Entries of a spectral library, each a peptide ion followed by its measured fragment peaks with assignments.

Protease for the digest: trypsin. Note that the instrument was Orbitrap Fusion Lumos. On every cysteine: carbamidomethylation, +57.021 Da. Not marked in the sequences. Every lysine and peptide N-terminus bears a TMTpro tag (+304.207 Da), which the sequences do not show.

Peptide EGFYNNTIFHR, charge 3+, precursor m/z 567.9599
110.071 / 0.06 <imm. H>
120.081 / 0.22 <imm. F>
136.076 / 0.61 <imm. Y>
175.119 / 0.22 <y(1)+>
212.067 / 0.02
226.822 / 0.07
229.093 / 0.03 <internal NN>
230.127 / 0.02 <y(3)++>
252.145 / 0.04
257.139 / 0.02 <internal FH-CO>
278.111 / 0.04 <internal YN>
285.135 / 0.06 <internal FH>
295.151 / 0.08 <y(2)-NH3+>
299.658 / 0.03
305.214 / 0.02 <cleaved tag>
312.178 / 0.16 <y(2)+>
328.187 / 0.02 <y(5)-H2O++>
375.129 / 0.02
398.221 / 0.02 <internal IFH>
399.212 / 0.02
406.263 / 0.03 <a(1)+>
434.257 / 0.17 <b(1)+>
442.219 / 0.07 <y(3)-NH3+>
451.320 / 0.04
459.246 / 0.54 <y(3)+>
469.230 / 0.03
490.276 / 0.03
491.278 / 0.56 <b(2)+>
506.737 / 0.02
548.258 / 0.02
555.303 / 0.03 <y(4)-NH3+>
556.769 / 0.02
557.263 / 0.02
572.330 / 0.34 <y(4)+>
582.316 / 0.02
592.343 / 0.02
610.352 / 0.44 <a(3)+>
620.336 / 0.04 <b(3)-H2O+>
637.345 / 0.05
638.347 / 1.00 <b(3)+>
655.369 / 0.02 <y(5)-H2O+>
656.350 / 0.02 <y(5)-NH3+>
673.377 / 0.24 <y(5)+>
753.369 / 0.02
769.409 / 0.03 <y(6)-H2O+>
770.394 / 0.09 <y(6)-NH3+>
773.415 / 0.10 <a(4)+>
787.420 / 0.19 <y(6)+>
801.410 / 0.28 <b(4)+>
818.439 / 0.02
866.426 / 0.02
867.410 / 0.06
883.454 / 0.02 <y(7)-H2O+>
884.436 / 0.15 <y(7)-NH3+>
887.460 / 0.02 <a(5)+>
895.406 / 0.02
901.462 / 0.17 <y(7)+>
912.432 / 0.04
915.452 / 0.15 <b(5)+>
1012.467 / 0.03 <b(6)-NH3+>
1029.494 / 0.04 <b(6)+>
1030.476 / 0.05
1047.499 / 0.04 <y(8)-NH3+>
1064.529 / 0.02 <y(8)+>
Certainty: secure

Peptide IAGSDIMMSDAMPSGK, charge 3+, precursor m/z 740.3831
185.092 / 0.02 <internal PS>
201.070 / 0.01 <internal MS-H2O>
203.066 / 0.02 <internal SD>
219.079 / 0.02 <internal MS>
226.819 / 0.06
230.170 / 0.02
235.093 / 0.02 <internal MM-CO>
263.088 / 0.03 <internal MM>
274.103 / 0.03 <internal SDA>
305.214 / 0.03 <cleaved tag>
316.095 / 0.05 <internal MSD-H2O>
331.124 / 0.02 <internal AGSD>
332.109 / 0.02
334.106 / 0.06 <internal MSD>
346.716 / 0.25 <y(4)++>
365.706 / 0.02
374.711 / 0.06
390.305 / 0.02 <a(1)+>
405.143 / 0.03 <internal MSDA>
417.256 / 0.04
418.298 / 0.12 <b(1)+>
431.253 / 0.25
447.136 / 0.03
451.320 / 0.06 <y(1)+>
465.147 / 0.04 <internal MMSD>
489.335 / 0.07 <b(2)+>
496.773 / 0.12
508.341 / 0.20 <y(2)+>
536.184 / 0.01
546.357 / 0.04 <b(3)+>
562.294 / 0.02
577.361 / 0.02 <y(3)-H2O+>
594.365 / 0.02
595.373 / 0.31 <y(3)+>
605.355 / 0.03
605.808 / 0.02
633.388 / 0.03 <b(4)+>
654.317 / 0.01
674.416 / 0.03 <y(4)-H2O+>
691.424 / 0.05
692.425 / 1.00 <y(4)+>
730.405 / 0.01 <b(5)-H2O+>
747.412 / 0.04
748.415 / 0.75 <b(5)+>
823.465 / 0.08 <y(5)+>
833.504 / 0.03 <a(6)+>
860.497 / 0.04
861.499 / 0.73 <b(6)+>
894.503 / 0.02 <y(6)+>
964.545 / 0.02 <a(7)+>
974.527 / 0.01 <b(7)-H2O+>
991.534 / 0.02
992.539 / 0.45 <b(7)+>
1009.526 / 0.01 <y(7)+>
1096.566 / 0.02 <y(8)+>
1123.579 / 0.05 <b(8)+>
1325.638 / 0.07 <b(10)+>
1396.679 / 0.05 <b(11)+>
Certainty: secure

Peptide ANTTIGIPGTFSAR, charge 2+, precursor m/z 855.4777
175.118 / 0.08 <y(1)+>
226.826 / 0.22
230.170 / 0.07
230.403 / 0.02
233.180 / 0.05
246.155 / 0.02 <y(2)+>
256.128 / 0.02 <internal PGT>
305.215 / 0.10 <cleaved tag>
348.256 / 0.06 <a(1)+>
376.251 / 0.25 <b(1)+>
403.197 / 0.03 <internal PGTF>
451.319 / 0.04
463.227 / 0.03 <y(4)-NH3+>
472.216 / 0.02
480.253 / 0.05 <y(4)+>
490.228 / 0.03 <internal PGTFS>
490.295 / 0.10 <b(2)+>
543.255 / 0.03
563.347 / 0.03 <a(3)+>
576.677 / 0.02
578.289 / 0.04
581.304 / 0.02 <y(5)+>
591.342 / 0.11 <b(3)+>
638.327 / 0.03 <y(6)+>
648.365 / 0.03
669.392 / 0.02
674.377 / 0.04 <b(4)-H2O+>
675.346 / 0.04
676.716 / 0.02
687.735 / 0.02
692.389 / 0.14 <b(4)+>
717.364 / 0.03 <y(7)-H2O+>
718.351 / 0.16 <y(7)-NH3+>
735.376 / 0.47 <y(7)+>
745.410 / 0.03
761.447 / 0.02
777.474 / 0.02 <a(5)+>
787.459 / 0.02 <b(5)-H2O+>
805.470 / 0.10 <b(5)+>
833.463 / 0.08
846.471 / 0.10 <prec-H2O++>
846.966 / 0.16 <prec-NH3++>
848.461 / 0.05 <y(8)+>
862.494 / 0.36 <b(6)+>
905.481 / 0.26 <y(9)+>
947.581 / 0.09 <a(7)+>
975.577 / 0.33 <b(7)+>
1018.563 / 0.14 <y(10)+>
1119.615 / 0.14 <y(11)+>
1220.660 / 0.10 <y(12)+>
1290.680 / 0.02
1317.672 / 0.04 <y(13)-NH3+>
1334.703 / 0.29 <y(13)+>
1344.695 / 0.03
1405.741 / 0.08
1477.772 / 0.08
1480.784 / 0.10
1531.790 / 0.13
1537.805 / 0.10
1548.811 / 1.00
1552.818 / 0.37
1554.829 / 0.71
Certainty: secure